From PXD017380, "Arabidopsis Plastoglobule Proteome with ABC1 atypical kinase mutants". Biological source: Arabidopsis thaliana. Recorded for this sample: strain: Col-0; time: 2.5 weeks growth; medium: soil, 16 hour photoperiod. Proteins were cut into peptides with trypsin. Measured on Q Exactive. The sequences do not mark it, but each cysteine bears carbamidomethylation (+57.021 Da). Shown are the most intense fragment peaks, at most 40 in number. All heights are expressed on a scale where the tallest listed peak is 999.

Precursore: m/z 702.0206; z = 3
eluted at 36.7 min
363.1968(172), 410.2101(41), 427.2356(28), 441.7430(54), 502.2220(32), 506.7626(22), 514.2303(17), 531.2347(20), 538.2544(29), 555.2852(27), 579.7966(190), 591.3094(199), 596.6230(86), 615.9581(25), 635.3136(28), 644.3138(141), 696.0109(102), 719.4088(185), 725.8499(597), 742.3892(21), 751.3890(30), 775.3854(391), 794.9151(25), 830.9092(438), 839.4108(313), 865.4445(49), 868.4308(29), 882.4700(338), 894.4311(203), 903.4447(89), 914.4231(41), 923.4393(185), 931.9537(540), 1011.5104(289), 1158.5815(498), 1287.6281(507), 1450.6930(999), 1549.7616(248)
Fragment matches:
- 363.1968: y3
- 591.3094: y5
- 719.4088: y6
- 882.4700: y7
- 441.7430: y7++
- 1011.5104: y8
- 1158.5815: y9
- 579.7966: y9++
- 1287.6281: y10
- 644.3138: y10++
- 1450.6930: y11
- 725.8499: y11++
- 1549.7616: y12
- 775.3854: y12++
- 839.4108: y13++
- 903.4447: y14++
- 931.9537: y15++
- 427.2356: b5
- 555.2852: b6
- 865.4445: y7-NH3
- 635.3136: y10-H2O++
- 830.9092: y13-NH3++
- 894.4311: y14-H2O++
- 923.4393: y15-NH3++
- 410.2101: b5-NH3
- 696.0109: prec-H2O+++
Best hit: AGLGQQVYEFEYKIDSTR
Probability: 99%
PTMs: none | Chemical formula: C94H142N24O31 | Calculated mass: 2103.0273 Da | Intensity explained: 95% | Observed mass: 2103.040 Da